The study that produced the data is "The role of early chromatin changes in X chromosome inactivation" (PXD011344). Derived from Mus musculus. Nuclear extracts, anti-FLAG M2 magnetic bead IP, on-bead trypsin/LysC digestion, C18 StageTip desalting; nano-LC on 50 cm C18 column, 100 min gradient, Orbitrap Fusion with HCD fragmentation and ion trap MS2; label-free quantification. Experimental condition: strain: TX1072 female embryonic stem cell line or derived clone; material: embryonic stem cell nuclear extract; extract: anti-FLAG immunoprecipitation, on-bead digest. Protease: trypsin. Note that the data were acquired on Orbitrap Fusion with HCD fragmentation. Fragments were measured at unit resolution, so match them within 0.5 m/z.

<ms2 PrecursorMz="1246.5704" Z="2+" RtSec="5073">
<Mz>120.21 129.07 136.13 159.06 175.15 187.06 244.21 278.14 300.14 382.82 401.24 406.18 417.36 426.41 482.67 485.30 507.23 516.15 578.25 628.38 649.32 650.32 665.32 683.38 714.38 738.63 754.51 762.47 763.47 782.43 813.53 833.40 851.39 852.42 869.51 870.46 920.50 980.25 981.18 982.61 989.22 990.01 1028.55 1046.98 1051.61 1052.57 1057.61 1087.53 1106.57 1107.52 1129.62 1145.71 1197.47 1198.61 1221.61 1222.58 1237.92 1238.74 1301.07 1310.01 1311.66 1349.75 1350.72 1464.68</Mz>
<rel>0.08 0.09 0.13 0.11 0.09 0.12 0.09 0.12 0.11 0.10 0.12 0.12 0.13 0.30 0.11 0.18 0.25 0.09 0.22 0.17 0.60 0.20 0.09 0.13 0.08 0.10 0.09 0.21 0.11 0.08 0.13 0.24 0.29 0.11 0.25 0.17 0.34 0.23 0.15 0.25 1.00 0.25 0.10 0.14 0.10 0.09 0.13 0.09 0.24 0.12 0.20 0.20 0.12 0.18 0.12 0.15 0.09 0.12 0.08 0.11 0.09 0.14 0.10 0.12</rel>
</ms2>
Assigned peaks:
y19++	989.22
y6	649.32
y9	920.50
y4	507.23
y10	1106.57
y8	833.40
y5	578.25
y7	762.47
y6 isotope	650.32
y12	1349.75
y11	1221.61
b4	401.24
y3	406.18
b2	187.06
y2	278.14
y13	1464.68
y10 isotope	1107.52
y7 isotope	763.47
b3	300.14
b11	1028.55
y12 isotope	1350.72
y1	175.15
b5	516.15
b7	714.38
Match: GELTDPTGSGLDQDWSAIAATQCR
Posterior probability: 0.99
Could also be: none found
Precursor error: -0.9 ppm; Explained intensity: 46%; Cleavages seen: 18 of 23; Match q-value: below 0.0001; From protein: Inositol 1,4,5-trisphosphate-gated calcium channel ITPR3 (Itpr3, P70227); Organism: Mus musculus; Order taken from the database: G1-E2, P6-T7, G8-L11